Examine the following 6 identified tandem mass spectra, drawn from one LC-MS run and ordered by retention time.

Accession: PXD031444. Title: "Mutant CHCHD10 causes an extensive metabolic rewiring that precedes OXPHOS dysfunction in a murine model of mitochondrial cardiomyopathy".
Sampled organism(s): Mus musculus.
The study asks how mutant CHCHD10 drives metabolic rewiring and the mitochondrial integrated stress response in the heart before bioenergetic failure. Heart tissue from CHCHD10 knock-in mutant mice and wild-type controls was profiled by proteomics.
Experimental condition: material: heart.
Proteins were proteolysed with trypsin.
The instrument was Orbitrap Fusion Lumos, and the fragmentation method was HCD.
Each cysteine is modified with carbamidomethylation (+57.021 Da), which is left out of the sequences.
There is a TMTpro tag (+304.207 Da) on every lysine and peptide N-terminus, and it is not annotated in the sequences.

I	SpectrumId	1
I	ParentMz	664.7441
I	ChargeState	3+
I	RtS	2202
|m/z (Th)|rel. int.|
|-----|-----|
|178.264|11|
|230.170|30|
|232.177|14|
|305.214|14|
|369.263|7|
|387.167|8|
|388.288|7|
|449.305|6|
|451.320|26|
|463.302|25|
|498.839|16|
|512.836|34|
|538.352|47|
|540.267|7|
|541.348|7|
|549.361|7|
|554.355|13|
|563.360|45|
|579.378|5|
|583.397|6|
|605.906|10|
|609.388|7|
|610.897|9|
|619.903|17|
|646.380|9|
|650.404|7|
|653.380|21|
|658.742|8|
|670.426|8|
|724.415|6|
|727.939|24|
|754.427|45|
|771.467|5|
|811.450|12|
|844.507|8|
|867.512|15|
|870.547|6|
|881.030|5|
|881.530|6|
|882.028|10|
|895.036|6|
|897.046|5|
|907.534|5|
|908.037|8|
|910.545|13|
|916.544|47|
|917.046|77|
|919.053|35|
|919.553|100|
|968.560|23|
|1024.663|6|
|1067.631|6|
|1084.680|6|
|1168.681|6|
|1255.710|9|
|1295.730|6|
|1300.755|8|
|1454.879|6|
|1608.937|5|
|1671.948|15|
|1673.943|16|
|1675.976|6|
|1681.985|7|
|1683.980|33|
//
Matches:
- KSTVTITDSK: 99%
Modified residues: only the fixed ones; Precursor error: +1.0 ppm; Matched intensity: 40%; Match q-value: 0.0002; Order not fixed by the main ion series: none
Fragment assignments: 305.214 intact tag, 369.263 b1^2, 451.320 y1, 463.302 b3^2, 512.836 b4^2, 538.352 y2, 554.355 b5-H2O^2, 563.360 b5^2, 610.897 b6-H2O^2, 619.903 b6^2, 653.380 y3, 658.742 prec-H2O^3, 670.426 b7^2, 727.939 b8^2, 754.427 y4, 867.512 y5, 968.560 y6, 1024.663 b4, 1067.631 y7, 1168.681 y8, 1255.710 y9, 1454.879 b8

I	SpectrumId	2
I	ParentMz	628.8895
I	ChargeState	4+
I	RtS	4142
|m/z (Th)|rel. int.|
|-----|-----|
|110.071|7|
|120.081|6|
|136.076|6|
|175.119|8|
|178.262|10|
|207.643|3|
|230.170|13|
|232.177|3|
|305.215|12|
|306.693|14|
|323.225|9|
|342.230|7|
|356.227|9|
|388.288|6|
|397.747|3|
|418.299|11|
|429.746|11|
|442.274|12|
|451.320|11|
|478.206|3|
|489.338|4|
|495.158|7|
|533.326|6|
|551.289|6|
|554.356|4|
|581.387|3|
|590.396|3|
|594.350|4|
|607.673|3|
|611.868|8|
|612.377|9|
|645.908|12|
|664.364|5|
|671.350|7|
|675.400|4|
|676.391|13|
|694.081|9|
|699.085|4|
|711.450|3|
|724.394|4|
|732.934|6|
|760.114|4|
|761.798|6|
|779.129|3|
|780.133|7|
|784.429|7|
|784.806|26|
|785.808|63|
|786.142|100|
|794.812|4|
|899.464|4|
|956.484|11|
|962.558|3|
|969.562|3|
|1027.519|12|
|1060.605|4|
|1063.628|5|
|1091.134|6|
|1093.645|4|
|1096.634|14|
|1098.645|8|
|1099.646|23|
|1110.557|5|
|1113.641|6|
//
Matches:
- LAGEKDELLSQIRK: 90%
Modified residues: only the fixed ones; Precursor error: +3.3 ppm; Matched intensity: 15%; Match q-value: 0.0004; Order not fixed by the main ion series: G3-E4, L9-R13
Fragment assignments: 305.215 intact tag, 418.299 b1, 451.320 y1, 489.338 b2, 554.356 b5^2, 581.387 y7^2, 590.396 y2-NH3, 611.868 b6^2, 645.908 y8^2, 675.400 b4, 676.391 b7^2, 699.085 y13^3, 732.934 b8^2

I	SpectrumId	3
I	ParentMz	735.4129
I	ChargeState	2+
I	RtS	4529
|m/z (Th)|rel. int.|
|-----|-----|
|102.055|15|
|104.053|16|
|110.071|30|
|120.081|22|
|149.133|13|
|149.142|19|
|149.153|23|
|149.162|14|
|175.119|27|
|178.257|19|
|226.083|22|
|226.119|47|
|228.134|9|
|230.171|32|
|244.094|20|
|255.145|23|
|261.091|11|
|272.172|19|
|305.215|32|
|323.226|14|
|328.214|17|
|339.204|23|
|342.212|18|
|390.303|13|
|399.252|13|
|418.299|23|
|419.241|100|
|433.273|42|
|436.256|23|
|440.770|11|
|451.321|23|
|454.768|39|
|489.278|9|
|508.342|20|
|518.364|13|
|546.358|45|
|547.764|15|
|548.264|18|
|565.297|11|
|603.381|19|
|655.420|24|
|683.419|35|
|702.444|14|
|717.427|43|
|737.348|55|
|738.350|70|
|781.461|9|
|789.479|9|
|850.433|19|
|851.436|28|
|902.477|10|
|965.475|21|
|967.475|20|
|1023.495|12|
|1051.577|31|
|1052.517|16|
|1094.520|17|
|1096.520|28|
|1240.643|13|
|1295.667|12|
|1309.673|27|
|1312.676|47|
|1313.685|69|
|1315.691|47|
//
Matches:
- LGQVSFDFPR: 90%
Modified residues: only the fixed ones; Precursor error: +7.7 ppm; Matched intensity: 22%; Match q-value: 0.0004; Order not fixed by the main ion series: G2-Q3, F6-D7
Fragment assignments: 120.081 immonium F, 175.119 y1, 255.145 y2-NH3, 272.172 y2, 305.215 intact tag, 390.303 a1, 418.299 b1, 419.241 y3, 603.381 b3, 702.444 b4, 789.479 b5, 1051.577 b7, 1052.517 y9

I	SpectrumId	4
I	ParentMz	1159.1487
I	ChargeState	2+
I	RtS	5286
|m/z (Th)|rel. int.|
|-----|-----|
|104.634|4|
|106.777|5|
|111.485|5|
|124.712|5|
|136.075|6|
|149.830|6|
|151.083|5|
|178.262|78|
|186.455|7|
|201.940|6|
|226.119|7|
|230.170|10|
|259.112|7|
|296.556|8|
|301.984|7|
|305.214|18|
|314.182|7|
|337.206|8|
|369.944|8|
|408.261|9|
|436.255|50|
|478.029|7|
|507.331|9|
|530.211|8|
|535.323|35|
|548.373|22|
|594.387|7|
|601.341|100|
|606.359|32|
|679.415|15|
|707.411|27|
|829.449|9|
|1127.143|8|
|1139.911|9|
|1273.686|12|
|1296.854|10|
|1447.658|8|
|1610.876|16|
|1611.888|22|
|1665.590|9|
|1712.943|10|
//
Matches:
- MVATPQITAGTILDGVNVGR: 90%
Modified residues: only the fixed ones; Precursor error: +1.4 ppm; Matched intensity: 55%; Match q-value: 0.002; Order not fixed by the main ion series: P5-I12, L13-D14, G15-R20
Fragment assignments: 226.119 internal PQ, 305.214 intact tag, 314.182 y3-NH3, 408.261 a1, 436.255 b1, 507.331 a2, 535.323 b2, 601.341 y6, 606.359 b3, 679.415 a4, 707.411 b4, 829.449 y8, 1610.876 y16, 1611.888 y16 13C

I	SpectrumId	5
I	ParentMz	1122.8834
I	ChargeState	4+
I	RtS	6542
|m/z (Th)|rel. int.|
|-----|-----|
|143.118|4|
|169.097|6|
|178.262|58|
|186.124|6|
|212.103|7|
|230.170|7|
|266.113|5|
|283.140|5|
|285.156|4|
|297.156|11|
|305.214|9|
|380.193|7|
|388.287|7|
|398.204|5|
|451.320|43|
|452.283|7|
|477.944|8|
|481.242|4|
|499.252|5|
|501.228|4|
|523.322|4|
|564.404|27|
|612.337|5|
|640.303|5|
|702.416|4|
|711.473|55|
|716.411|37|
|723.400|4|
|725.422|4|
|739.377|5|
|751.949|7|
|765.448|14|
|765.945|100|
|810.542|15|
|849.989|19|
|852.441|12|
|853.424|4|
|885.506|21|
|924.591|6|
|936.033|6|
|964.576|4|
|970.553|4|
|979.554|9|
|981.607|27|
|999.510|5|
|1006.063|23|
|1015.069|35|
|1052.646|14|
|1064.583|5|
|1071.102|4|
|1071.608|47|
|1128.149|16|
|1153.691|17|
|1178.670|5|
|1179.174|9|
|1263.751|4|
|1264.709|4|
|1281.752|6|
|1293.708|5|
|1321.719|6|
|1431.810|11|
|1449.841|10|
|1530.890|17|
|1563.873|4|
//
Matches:
- FAAEEFKVPAATSAIITNDGIGINPAQTAGNVFLK: 99%
Modified residues: only the fixed ones; Precursor error: +3.5 ppm; Matched intensity: 80%; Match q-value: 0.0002; Order not fixed by the main ion series: A3-E4, P9-A10, N18-G20, I21-I23, P25-A26
Fragment assignments: 169.097 internal PA, 212.103 internal NP, 283.140 internal NPA, 285.156 internal GIN, 297.156 internal PAQ, 305.214 intact tag, 398.204 internal PAQT, 451.320 y1, 452.283 b1, 499.252 internal PAATSA, 523.322 b2, 564.404 y2, 711.473 y3, 716.411 b7^2, 723.400 b4, 725.422 y11^2, 765.945 b8^2, 810.542 y4, 849.989 b10^2, 852.441 b5, 885.506 b11^2, 924.591 y5, 936.033 b12^2, 964.576 y6-NH3, 970.553 b13-H2O^2, 979.554 b13^2, 981.607 y6, 999.510 b6, 1006.063 b14-H2O^2, 1015.069 b14^2, 1052.646 y7, 1071.608 b15^2, 1128.149 b16^2, 1153.691 y8, 1178.670 b17^2, 1179.174 b17^2 13C, 1263.751 y9-H2O, 1281.752 y9, 1321.719 b20^2, 1431.810 b7, 1449.841 y11, 1530.890 b8, 1563.873 y12

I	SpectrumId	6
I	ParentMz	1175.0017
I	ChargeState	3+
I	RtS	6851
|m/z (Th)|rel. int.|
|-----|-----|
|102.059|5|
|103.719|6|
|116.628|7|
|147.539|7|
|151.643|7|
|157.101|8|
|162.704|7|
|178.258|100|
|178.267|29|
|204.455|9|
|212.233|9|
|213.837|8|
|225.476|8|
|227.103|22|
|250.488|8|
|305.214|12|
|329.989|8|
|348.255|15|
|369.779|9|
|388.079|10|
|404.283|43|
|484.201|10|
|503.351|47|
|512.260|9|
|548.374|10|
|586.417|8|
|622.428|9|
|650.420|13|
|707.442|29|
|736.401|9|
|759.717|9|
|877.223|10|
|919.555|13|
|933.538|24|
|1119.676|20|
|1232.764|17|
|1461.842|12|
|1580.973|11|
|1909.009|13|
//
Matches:
- VVFGPELVSLDPEEQFTVLSLSAGRPK: 90%
Modified residues: only the fixed ones; Precursor error: +5.7 ppm; Matched intensity: 39%; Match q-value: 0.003; Order not fixed by the main ion series: P5-E6, L7-V18, S20-R25, P26-K27
Fragment assignments: 305.214 intact tag, 404.283 b1, 484.201 internal PEEQ, 503.351 b2, 548.374 y2, 622.428 a3, 650.420 b3, 707.442 b4, 933.538 b6, 1119.676 y8, 1232.764 y9